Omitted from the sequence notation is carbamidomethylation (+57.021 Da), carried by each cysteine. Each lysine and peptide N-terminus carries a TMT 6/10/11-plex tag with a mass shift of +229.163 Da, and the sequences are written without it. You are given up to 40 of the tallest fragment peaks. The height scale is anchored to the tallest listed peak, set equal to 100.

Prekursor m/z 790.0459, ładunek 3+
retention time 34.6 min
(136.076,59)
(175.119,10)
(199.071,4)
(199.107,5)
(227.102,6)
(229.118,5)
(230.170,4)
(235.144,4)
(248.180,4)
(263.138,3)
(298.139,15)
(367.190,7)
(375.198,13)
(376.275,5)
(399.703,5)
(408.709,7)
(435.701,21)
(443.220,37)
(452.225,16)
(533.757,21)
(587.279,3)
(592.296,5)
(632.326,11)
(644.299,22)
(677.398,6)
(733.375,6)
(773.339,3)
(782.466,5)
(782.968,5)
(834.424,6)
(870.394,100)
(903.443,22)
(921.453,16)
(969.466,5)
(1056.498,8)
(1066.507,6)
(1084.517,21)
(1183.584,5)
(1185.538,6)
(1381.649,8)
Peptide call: MDGVTTSYVESVPEGPDAER
Certainty: 0.99
Mods: only the fixed ones | Molecular formula: C97[13C]4H159N24[15N]O38S | Monoisotopic mass: 2367.1103 Da | Cleavages seen: 14 of 19 | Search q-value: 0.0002 | Protein: BMP family ABC transporter substrate-binding protein (DQK91_01575, A0A6P1ZQ49) | Precursor neutral mass: 2367.116 Da | Residues whose order the peaks leave open: M1-V4, P16-D17, A18-E19
Peak labels:
- 136.076: immonium Y
- 175.119: y1
- 199.107: internal-PE-CO
- 227.102: internal-PE
- 229.118: internal-VE
- 230.170: intact tag
- 235.144: internal-YV-CO
- 263.138: internal-YV
- 375.198: y3
- 435.701: y8^2
- 587.279: y5
- 632.326: b4
- 644.299: y6
- 733.375: b5
- 773.339: y7
- 834.424: b6
- 870.394: y8
- 903.443: b7-H2O
- 921.453: b7
- 969.466: y9
- 1056.498: y10
- 1066.507: b8-H2O
- 1084.517: b8
- 1183.584: b9
- 1185.538: y11
- 1381.649: b11-H2O

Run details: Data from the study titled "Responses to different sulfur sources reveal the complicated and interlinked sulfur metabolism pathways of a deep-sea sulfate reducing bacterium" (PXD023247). Origin (species): Oceanidesulfovibrio marinus. The sample: run type: fraction series; strain: CS1; material: cells. Protein cleavage by trypsin. Spectra were acquired by HCD fragmentation; the instrument was Q Exactive Plus.